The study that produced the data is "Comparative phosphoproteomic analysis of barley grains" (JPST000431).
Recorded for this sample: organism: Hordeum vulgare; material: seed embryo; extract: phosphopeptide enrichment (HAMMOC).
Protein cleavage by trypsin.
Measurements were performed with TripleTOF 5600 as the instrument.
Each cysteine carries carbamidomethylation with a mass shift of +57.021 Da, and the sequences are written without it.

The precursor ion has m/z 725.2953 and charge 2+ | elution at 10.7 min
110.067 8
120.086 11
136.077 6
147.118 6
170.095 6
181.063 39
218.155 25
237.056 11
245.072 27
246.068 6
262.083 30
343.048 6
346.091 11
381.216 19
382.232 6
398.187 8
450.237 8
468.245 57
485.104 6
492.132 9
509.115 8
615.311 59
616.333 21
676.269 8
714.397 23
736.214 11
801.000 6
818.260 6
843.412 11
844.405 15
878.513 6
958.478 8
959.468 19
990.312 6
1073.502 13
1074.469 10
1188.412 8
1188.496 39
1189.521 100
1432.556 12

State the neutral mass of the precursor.
Computed: 1448.576 Da. Method: (m/z − 1.00728) × 2.

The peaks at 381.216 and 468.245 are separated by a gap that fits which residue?
Taking the difference yields 87.029, in agreement with serine (S), residue mass 87.032.

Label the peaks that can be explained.
y5 615.311
y4 468.245
y10 1188.496
b2 262.083
y3 381.216
b6 736.214
y7 843.412
b4 492.132
y4-H2O 450.237
imm. Y 136.077
b7-NH3 818.260

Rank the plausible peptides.
NM(+15.99)DDDEVFSYAK [99%]